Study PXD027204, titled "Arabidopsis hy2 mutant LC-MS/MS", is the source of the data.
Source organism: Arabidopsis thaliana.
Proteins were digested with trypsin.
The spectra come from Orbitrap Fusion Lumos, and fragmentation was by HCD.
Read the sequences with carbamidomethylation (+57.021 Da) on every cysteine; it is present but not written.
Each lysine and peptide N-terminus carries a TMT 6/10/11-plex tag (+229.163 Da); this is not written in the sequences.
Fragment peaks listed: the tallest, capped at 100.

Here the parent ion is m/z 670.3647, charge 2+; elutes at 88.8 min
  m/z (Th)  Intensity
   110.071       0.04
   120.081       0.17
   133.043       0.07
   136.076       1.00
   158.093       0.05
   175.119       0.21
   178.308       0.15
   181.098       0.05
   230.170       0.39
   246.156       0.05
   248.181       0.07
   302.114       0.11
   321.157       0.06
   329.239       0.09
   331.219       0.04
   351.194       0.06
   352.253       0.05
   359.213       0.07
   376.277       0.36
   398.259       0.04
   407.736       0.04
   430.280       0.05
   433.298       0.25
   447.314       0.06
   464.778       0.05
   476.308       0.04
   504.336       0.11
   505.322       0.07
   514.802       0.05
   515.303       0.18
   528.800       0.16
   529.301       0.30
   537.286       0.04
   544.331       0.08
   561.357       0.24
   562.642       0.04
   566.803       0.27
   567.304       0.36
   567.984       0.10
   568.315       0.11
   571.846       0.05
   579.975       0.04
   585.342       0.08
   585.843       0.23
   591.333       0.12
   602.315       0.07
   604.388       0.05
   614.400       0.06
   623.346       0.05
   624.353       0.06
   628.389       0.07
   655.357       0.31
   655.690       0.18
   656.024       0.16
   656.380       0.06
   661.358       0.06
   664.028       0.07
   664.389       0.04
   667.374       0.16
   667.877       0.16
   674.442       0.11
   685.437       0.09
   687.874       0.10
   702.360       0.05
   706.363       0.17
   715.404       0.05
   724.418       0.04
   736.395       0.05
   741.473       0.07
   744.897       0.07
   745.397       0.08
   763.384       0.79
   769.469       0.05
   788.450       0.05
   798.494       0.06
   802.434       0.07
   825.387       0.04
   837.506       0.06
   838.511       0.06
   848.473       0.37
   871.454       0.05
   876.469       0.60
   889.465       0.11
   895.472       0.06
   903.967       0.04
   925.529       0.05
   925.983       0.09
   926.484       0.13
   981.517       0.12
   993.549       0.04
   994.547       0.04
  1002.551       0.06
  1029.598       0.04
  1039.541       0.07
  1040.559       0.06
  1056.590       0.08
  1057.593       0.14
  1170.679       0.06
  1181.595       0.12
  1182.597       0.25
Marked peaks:
136.08 Y immonium
158.09 y1-17
175.12 y1
230.17 whole tag
321.16 y2-17
331.22 a1
359.21 b1
602.32 b3
661.36 p-18^2+
715.40 b4
802.43 b5
871.45 b6-18
889.47 b6
981.52 y8
1002.55 b7
Putative peptide: EGWLSSLYR (almost certain)
Mods: only the fixed ones | Chemical formula: C59[13C]4H95N14[15N]O17 | Calculated mass: 1338.7135 Da | Mass error: +1.0 ppm | Matched intensity: 19% | Bonds covered: 7 of 8